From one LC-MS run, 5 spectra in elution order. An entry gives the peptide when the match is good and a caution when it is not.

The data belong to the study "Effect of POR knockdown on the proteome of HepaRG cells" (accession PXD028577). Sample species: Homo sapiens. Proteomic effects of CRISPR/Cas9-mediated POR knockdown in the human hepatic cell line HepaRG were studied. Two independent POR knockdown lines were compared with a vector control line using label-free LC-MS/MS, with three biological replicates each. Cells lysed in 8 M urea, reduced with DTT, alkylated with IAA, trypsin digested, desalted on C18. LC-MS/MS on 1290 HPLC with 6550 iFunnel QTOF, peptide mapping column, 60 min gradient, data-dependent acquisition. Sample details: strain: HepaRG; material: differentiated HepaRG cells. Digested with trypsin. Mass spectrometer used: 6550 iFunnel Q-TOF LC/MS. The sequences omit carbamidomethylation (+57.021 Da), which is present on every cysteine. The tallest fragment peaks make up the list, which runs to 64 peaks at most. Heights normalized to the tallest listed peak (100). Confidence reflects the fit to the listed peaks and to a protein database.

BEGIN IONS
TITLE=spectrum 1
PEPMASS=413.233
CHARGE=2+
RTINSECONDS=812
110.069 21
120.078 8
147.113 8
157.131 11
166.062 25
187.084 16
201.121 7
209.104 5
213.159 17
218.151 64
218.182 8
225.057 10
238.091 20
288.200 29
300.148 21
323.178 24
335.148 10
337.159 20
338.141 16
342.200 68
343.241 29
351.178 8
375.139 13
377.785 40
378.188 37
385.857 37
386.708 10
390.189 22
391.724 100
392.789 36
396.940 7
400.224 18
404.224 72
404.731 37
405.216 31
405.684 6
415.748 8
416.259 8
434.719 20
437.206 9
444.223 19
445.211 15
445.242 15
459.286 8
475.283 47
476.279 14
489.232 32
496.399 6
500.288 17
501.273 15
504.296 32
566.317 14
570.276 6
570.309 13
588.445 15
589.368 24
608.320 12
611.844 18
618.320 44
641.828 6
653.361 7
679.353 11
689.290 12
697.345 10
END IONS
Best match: no reliable match

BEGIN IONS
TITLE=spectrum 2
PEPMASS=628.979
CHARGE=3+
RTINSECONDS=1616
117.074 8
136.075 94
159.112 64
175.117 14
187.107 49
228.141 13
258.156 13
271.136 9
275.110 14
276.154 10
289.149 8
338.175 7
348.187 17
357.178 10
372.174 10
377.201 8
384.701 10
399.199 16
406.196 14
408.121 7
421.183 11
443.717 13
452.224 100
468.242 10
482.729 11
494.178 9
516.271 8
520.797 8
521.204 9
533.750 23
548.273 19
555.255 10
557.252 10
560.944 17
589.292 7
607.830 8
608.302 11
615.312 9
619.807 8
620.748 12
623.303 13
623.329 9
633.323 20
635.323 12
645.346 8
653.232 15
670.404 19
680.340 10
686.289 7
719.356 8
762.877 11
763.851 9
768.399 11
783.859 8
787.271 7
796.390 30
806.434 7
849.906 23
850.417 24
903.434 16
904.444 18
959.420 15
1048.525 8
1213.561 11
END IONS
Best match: SVPTSTVFYPSDGVATEK
Certainty: 90%
Competing matches: n/a
Modifications: none; Molecular formula: C84H129N19O30; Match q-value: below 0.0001
Ions assigned:
y2: 276.15
y3: 377.20
y7: 719.36
y9: 903.43
y9 2+: 452.22
y10 2+: 533.75
y11: 1213.56
y16 2+: 849.91
b2: 187.11
y9-NH3 2+: 443.72
a2: 159.11
p-NH3 3+: 623.30
int TVF: 348.19
int PTSTVF: 633.32
imm(Y): 136.08
y9 M+1: 904.44

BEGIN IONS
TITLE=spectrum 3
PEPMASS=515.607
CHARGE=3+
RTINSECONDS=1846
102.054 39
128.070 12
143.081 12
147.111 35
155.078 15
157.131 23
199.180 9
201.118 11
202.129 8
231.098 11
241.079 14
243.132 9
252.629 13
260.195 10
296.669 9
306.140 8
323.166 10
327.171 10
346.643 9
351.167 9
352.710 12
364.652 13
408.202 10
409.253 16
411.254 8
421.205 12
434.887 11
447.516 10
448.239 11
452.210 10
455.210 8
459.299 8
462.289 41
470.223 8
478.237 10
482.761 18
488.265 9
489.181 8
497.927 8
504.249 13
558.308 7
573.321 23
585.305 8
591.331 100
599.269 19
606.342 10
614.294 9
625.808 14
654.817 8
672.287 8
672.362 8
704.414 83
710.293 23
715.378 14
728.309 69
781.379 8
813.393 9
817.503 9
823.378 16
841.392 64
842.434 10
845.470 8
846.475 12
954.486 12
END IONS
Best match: [Gln->pyro-Glu]-QKTEEELLETTLK
Certainty: 99%
Competing matches: n/a
Modifications: cyclisation to pyroglutamate on the N-terminus; Molecular formula: C67H113N15O26; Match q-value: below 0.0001
Ions assigned:
y1: 147.11
y2: 260.20
y4: 462.29
y5: 591.33
y6: 704.41
y6 2+: 352.71
y7: 817.50
y7 2+: 409.25
b4: 470.22
b5: 599.27
b6: 728.31
b6 2+: 364.65
b7: 841.39
b7 2+: 421.21
b8: 954.49
y5-H2O: 573.32
b3-H2O: 323.17
b4-H2O: 452.21
b6-H2O: 710.29
b7-H2O: 823.38
a7: 813.39
int TE: 231.10
int EL: 243.13
int TEEE: 489.18
imm(E): 102.05

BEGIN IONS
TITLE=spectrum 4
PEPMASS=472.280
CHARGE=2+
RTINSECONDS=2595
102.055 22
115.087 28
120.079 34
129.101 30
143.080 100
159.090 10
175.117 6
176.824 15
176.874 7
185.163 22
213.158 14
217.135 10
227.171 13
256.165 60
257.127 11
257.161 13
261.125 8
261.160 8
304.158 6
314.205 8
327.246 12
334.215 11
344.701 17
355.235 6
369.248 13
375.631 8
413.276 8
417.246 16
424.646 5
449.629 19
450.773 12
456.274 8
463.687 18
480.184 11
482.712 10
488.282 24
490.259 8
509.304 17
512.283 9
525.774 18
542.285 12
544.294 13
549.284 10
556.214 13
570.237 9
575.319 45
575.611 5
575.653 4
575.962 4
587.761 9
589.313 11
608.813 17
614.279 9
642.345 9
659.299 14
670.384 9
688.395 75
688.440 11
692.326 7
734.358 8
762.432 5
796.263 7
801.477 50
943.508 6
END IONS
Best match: unknown

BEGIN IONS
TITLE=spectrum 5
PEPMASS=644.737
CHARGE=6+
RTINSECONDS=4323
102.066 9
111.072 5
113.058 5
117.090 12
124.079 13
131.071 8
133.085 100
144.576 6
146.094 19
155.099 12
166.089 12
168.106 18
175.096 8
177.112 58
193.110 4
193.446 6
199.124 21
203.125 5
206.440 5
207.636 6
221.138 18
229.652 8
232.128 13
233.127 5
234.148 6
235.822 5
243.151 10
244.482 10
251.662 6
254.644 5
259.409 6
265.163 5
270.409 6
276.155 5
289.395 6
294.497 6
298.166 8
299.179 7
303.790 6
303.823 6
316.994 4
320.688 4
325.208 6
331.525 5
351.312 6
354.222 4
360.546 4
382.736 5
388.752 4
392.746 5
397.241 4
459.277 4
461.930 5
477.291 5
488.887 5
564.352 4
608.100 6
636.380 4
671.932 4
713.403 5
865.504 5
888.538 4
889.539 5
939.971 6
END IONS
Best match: not identified